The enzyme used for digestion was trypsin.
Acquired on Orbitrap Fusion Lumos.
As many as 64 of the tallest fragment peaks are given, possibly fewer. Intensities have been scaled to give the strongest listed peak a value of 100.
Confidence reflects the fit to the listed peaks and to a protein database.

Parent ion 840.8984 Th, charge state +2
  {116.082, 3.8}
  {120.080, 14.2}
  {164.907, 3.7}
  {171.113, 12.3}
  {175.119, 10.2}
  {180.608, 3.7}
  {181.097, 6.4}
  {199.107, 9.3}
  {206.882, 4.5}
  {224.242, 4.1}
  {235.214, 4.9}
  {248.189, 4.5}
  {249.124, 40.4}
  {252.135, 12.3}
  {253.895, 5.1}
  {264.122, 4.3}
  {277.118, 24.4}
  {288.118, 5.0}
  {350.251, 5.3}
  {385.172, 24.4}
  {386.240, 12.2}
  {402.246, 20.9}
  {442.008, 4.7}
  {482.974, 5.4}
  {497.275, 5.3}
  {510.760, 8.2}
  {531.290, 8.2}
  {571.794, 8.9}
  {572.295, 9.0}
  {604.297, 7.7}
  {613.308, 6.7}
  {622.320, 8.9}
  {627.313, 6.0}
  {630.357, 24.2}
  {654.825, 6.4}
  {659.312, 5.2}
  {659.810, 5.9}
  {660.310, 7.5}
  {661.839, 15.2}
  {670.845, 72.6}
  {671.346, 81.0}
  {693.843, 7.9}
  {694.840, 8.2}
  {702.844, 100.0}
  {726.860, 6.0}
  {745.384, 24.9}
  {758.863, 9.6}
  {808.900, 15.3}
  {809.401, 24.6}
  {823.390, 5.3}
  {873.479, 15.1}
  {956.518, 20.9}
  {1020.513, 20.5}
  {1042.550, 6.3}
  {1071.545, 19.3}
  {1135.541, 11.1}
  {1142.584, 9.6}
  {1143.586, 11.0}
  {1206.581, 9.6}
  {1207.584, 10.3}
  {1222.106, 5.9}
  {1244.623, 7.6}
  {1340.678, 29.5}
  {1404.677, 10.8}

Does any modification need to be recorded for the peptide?
Yes, list oxidation on M7.

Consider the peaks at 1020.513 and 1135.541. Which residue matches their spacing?
Observed 115.028, residue mass 115.027, matched to aspartate (D).

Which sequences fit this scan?
FEPTADM(ox)KDVEAGVR 99%

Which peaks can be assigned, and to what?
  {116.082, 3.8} unknown
  {120.080, 14.2} F immonium
  {164.907, 3.7} unknown
  {171.113, 12.3} unknown
  {175.119, 10.2} y1
  {180.608, 3.7} unknown
  {181.097, 6.4} unknown
  {199.107, 9.3} unknown
  {206.882, 4.5} unknown
  {224.242, 4.1} unknown
  {235.214, 4.9} unknown
  {248.189, 4.5} unknown
  {249.124, 40.4} a2
  {252.135, 12.3} unknown
  {253.895, 5.1} unknown
  {264.122, 4.3} unknown
  {277.118, 24.4} b2
  {288.118, 5.0} TAD internal
  {350.251, 5.3} unknown
  {385.172, 24.4} PTAD internal
  {386.240, 12.2} unknown
  {402.246, 20.9} y4
  {442.008, 4.7} unknown
  {482.974, 5.4} unknown
  {497.275, 5.3} unknown
  {510.760, 8.2} y9++
  {531.290, 8.2} y5
  {571.794, 8.9} unknown
  {572.295, 9.0} unknown
  {604.297, 7.7} unknown
  {613.308, 6.7} unknown
  {622.320, 8.9} unknown
  {627.313, 6.0} unknown
  {630.357, 24.2} y6
  {654.825, 6.4} unknown
  {659.312, 5.2} unknown
  {659.810, 5.9} unknown
  {660.310, 7.5} unknown
  {661.839, 15.2} unknown
  {670.845, 72.6} y13-CH4SO++
  {671.346, 81.0} y13-CH4SO++ isotope
  {693.843, 7.9} y13-H2O++
  {694.840, 8.2} unknown
  {702.844, 100.0} y13++
  {726.860, 6.0} unknown
  {745.384, 24.9} y7
  {758.863, 9.6} unknown
  {808.900, 15.3} parent-CH4SO++
  {809.401, 24.6} parent-CH4SO++ isotope
  {823.390, 5.3} unknown
  {873.479, 15.1} y8
  {956.518, 20.9} y9-CH4SO
  {1020.513, 20.5} y9
  {1042.550, 6.3} unknown
  {1071.545, 19.3} y10-CH4SO
  {1135.541, 11.1} y10
  {1142.584, 9.6} y11-CH4SO
  {1143.586, 11.0} y11-CH4SO isotope
  {1206.581, 9.6} y11
  {1207.584, 10.3} y11 isotope
  {1222.106, 5.9} unknown
  {1244.623, 7.6} unknown
  {1340.678, 29.5} y13-CH4SO
  {1404.677, 10.8} y13